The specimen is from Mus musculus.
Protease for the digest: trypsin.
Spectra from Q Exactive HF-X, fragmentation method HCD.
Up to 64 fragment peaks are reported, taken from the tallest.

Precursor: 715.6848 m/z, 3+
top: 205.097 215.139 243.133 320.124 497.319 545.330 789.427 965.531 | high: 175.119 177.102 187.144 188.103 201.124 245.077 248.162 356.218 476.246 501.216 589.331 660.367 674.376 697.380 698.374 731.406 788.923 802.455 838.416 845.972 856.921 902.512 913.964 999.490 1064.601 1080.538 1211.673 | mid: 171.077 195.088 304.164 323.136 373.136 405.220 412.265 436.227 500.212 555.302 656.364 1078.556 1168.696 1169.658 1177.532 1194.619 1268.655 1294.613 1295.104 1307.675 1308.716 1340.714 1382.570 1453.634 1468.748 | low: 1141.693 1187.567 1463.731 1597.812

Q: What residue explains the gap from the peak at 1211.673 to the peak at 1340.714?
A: The distance between the peaks is 129.041, which fits the residue mass of glutamate (E), 129.043.

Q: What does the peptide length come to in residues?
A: Peptide length = 18 residues.

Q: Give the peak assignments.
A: 248.162 y2 +TK, 545.330 y5 +PSI, 674.376 y6 +E, 965.531 y8 +YK, 1064.601 y9 +V, 1211.673 y10 +F, 1340.714 y11 +E, 1597.812 y13 +EQ, 856.921 y14++ +D, 999.490 y17++ +GDL, 205.097 b2 +FG, 320.124 b3 +D, 656.364 y6-H2O, 177.102 a2, 373.136 int(DEQ)

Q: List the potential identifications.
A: FGDLDEQEFVYKEPSITK (prob. 99%)

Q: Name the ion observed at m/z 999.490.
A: m/z 999.490, ion y17++, the last 17 residues (GDLDEQEFVYKEPSITK), charge 2+.

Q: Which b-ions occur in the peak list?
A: b2 and b3.